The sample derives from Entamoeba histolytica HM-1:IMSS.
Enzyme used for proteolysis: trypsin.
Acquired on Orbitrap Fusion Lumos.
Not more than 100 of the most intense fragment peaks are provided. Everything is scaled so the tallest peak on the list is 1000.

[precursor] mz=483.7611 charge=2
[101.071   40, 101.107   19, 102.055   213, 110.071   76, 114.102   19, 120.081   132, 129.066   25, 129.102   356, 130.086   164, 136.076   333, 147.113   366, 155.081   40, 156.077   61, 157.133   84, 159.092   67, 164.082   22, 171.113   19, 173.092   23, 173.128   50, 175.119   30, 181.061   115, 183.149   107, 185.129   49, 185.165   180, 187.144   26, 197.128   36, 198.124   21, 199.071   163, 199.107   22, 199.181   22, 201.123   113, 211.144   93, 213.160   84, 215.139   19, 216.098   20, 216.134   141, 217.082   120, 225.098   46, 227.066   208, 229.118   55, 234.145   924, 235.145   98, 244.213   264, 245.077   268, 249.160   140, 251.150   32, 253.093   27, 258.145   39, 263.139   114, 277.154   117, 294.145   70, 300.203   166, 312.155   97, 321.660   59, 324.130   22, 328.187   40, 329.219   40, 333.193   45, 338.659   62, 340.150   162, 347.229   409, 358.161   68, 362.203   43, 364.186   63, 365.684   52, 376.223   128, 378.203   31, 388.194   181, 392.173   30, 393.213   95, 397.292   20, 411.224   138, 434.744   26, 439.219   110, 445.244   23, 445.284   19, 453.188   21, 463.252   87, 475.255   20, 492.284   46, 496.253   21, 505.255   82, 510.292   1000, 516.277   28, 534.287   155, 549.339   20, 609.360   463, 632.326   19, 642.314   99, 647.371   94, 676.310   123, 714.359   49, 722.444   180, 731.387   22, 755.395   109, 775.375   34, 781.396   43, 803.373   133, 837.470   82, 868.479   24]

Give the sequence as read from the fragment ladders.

Since the precursor at m/z 483.7611 has charge 2+, its neutral mass is 965.508 Da.

Reading from the C-terminal end, the y series starts at water plus a proton (19.018):
y1 147.113: +128.095 = K
y2 234.145: +87.032 = S
y3 347.229: +113.084 = L/I
y4 510.292: +163.063 = Y
y5 609.360: +99.068 = V
y6 722.444: +113.084 = L/I
y7 837.470: +115.026 = D
What is left from the last y ion to MH+: 129.04 = E

Take a proton (1.007) as the start and read the b series from the N-terminus:
b2 245.077: +244.070 = perhaps D + E, or M(+15.99) + P (order unknown)
b3 358.161: +113.084 = L/I

Match: EDLVYLSK, calculated mass 965.507 Da. Note that the steps do not separate L from I.

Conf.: 99%
Explained peaks: 510.292 y(4), 234.145 y(2), 609.360 y(5), 347.229 y(3), 147.113 y(1), 129.102 y(1)-H2O, 136.076 Y immonium, 245.077 b(2), 102.055 a(1), 227.066 b(2)-H2O, 185.165 LV-CO internal, 722.444 y(6), 130.086 y(1)-NH3, 340.150 b(3)-H2O, 216.134 y(2)-H2O, 249.160 YL-CO internal, 376.223 LVY internal, 217.082 a(2), 277.154 YL internal, 263.139 VY internal, 201.123 LS internal, 439.219 b(4)-H2O, 235.145 VY-CO internal, 463.252 VYLS internal, 213.160 LV internal, 837.470 y(7), 358.161 b(3), 364.186 YLS internal, 229.118 DL internal, 173.128 LS-CO internal, 492.284 y(4)-H2O, 329.219 y(3)-H2O, 328.187 DLV internal, 101.107 K immonium